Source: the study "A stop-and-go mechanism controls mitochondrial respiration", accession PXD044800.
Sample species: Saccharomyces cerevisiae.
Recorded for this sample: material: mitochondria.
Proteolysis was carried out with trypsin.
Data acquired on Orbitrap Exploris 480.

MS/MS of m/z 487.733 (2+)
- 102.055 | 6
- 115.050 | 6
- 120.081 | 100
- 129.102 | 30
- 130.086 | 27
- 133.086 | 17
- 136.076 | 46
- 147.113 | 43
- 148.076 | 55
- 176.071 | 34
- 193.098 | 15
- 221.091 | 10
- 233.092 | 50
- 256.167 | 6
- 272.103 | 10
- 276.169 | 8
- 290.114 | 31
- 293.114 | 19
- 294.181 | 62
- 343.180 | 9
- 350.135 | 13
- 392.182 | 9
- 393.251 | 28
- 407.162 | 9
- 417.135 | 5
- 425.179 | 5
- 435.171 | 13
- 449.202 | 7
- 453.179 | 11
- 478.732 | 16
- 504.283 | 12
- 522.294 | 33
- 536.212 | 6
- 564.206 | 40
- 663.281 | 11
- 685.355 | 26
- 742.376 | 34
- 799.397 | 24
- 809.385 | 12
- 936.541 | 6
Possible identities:
  (+27.99)-FGGYEVFK (strong)
Modifications: formylation on the N-terminus
Intensity explained: 93%
Bond coverage: 7 of 7
Protein's organism: Saccharomyces cerevisiae
Assigned peaks:
* 102.06 = immonium E
* 115.05 = internal GG
* 120.08 = immonium F
* 129.10 = y1-H2O
* 130.09 = y1-NH3
* 136.08 = immonium Y
* 147.11 = y1
* 148.08 = a1
* 176.07 = b1
* 193.10 = internal GY-CO
* 221.09 = internal GY
* 233.09 = b2
* 272.10 = b3-H2O
* 276.17 = y2-H2O
* 290.11 = b3
* 293.11 = internal YE
* 294.18 = y2
* 343.18 = y5++
* 350.14 = internal GYE
* 392.18 = internal YEV
* 393.25 = y3
* 425.18 = a4
* 435.17 = b4-H2O
* 449.20 = internal GYEV
* 453.18 = b4
* 478.73 = precursor-H2O++
* 504.28 = y4-H2O
* 522.29 = y4
* 564.21 = b5-H2O
* 663.28 = b6-H2O
* 685.36 = y5
* 742.38 = y6
* 799.40 = y7